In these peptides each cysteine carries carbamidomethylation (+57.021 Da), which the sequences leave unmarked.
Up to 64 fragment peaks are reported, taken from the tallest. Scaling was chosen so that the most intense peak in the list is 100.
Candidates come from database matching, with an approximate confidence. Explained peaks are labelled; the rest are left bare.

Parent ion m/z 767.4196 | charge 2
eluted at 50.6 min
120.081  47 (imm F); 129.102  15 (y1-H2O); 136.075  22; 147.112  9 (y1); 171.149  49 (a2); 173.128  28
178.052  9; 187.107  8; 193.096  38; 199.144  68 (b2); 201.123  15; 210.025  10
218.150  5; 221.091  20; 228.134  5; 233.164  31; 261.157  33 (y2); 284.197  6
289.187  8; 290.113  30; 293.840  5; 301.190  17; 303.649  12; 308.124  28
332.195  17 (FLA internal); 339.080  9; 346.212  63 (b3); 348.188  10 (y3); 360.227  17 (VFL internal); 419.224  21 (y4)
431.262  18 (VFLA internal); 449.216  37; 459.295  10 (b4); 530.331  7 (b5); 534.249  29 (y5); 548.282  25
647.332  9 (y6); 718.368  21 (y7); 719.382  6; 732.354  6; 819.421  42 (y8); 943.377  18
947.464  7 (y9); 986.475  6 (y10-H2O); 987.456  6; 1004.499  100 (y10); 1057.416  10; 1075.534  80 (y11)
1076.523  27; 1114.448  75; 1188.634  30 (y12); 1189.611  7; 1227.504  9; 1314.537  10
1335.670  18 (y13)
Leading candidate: VVFLAGQTALDASNK (99%)
Formula: C68H112N18O22 | Monoisotopic mass: 1532.8199 Da | Mass error: +3.1 ppm | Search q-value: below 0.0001 | Species: Amycolatopsis mediterranei | Precursor neutral mass: 1532.825 Da | Order not fixed by the main ion series: none

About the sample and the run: Taxon: Amycolatopsis mediterranei S699. Experimental condition: material: cells. Enzymatic digestion was performed using trypsin. Mass spectrometer: Q Exactive.